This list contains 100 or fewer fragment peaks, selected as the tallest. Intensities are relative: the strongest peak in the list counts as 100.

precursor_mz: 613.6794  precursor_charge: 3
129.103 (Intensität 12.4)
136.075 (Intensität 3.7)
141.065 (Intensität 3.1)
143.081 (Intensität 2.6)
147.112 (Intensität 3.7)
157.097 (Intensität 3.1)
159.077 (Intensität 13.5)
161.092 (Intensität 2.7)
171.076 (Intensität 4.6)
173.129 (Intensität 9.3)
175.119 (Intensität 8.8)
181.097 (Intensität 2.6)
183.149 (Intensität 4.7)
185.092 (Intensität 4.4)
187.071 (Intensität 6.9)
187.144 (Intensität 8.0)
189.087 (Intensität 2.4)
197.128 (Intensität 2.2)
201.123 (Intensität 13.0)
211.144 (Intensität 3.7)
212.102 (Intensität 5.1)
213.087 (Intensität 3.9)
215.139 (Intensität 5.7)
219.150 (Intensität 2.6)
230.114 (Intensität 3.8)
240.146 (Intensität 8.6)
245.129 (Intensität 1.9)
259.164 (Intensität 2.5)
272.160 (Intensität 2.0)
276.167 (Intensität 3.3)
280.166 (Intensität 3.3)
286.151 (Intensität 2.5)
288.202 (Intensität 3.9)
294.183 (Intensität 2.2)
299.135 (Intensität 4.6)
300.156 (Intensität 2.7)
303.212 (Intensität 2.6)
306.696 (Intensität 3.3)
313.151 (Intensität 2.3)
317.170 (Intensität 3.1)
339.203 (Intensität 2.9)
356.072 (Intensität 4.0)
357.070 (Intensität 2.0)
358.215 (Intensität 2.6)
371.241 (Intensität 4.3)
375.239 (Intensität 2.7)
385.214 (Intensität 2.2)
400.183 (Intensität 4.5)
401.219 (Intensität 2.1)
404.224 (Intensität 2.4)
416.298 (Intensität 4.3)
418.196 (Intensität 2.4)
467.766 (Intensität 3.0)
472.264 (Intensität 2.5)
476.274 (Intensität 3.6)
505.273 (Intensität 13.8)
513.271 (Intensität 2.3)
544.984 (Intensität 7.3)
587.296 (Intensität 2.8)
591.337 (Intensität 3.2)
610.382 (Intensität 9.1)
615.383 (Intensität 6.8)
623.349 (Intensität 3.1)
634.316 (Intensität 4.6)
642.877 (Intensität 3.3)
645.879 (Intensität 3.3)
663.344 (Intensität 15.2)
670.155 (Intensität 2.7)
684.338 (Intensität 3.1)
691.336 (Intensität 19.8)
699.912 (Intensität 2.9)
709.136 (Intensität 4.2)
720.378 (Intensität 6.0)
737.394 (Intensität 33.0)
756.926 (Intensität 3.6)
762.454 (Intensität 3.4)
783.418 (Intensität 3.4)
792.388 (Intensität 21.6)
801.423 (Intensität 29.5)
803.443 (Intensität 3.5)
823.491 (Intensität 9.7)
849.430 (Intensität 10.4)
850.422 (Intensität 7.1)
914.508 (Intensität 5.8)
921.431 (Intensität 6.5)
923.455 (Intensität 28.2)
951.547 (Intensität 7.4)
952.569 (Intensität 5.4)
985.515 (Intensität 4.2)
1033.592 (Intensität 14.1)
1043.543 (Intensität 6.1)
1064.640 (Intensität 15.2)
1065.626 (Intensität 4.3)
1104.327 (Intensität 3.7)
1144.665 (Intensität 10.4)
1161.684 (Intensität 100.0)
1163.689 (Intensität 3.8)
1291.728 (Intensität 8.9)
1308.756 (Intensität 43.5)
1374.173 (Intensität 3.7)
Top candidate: STQTIFPLQNVH[Carbamidomethyl]IRK
P(correct): 90%
Modifications: carbamidomethylation on H12; Molecular formula: C82H135N25O23; Error: +0.1 ppm; Backbone bonds with an ion: 11 of 14; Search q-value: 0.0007; Protein match: Small ribosomal subunit protein eS1 (RPS1, P40910); Organism: Candida albicans; Measured neutral mass: 1838.016 Da
Peak assignments: y1 = 147.112, y2 = 303.212, y3 = 416.298, y4 = 610.382, y6 = 823.491, y7 = 951.547, y7 2+ = 476.274, y8 = 1064.640, y9 = 1161.684, y10 = 1308.756, b2 = 189.087, b4 = 418.196, y1-H2O = 129.103, y7-NH3 2+ = 467.766, y9-NH3 = 1144.665, y10-NH3 = 1291.728, b2-H2O = 171.076, b3-H2O = 299.135, b4-H2O = 400.183, b5-H2O = 513.271, a2 = 161.092, PLQ internal = 339.203, IFP internal = 358.215

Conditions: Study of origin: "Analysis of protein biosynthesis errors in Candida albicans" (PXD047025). The sample under study is from Candida albicans. Digestion protease: trypsin. Instrument: Q Exactive.